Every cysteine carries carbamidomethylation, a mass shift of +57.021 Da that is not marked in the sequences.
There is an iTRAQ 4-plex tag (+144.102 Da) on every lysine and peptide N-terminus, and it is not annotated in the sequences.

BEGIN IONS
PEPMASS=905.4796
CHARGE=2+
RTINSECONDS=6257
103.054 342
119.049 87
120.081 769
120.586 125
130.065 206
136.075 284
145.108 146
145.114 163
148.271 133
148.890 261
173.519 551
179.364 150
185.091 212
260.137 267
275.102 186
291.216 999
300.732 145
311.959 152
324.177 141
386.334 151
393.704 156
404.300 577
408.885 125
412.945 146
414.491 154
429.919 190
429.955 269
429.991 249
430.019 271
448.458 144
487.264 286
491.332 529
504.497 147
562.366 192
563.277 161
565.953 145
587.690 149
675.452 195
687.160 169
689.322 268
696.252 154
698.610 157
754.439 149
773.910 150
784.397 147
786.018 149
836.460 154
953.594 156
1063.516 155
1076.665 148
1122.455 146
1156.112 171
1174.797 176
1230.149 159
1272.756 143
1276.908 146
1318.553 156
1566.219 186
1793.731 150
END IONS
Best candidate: DLNSDMDSILASLK (confidence 0.99)
Formula: C71[13C]6H132N18[15N]2O27S | Bonds covered: 8 of 13 | Taxon: Homo sapiens
Ions assigned: tag ion = 145.108; b1 = 260.137; y1 = 291.216; y2 = 404.300; b3 = 487.264; y3 = 491.332; y4 = 562.366; y5 = 675.452; b5 = 689.322

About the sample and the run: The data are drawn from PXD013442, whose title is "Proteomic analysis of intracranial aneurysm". In terms of species, the sample is from Homo sapiens. Sample details: material: brain vessel tissue; groups in itraq mix: control and three intracranial aneurysm subgroups (pooled). Proteins were digested with trypsin. The peptide ions were fragmented by HCD; the mass spectrometer was LTQ Orbitrap.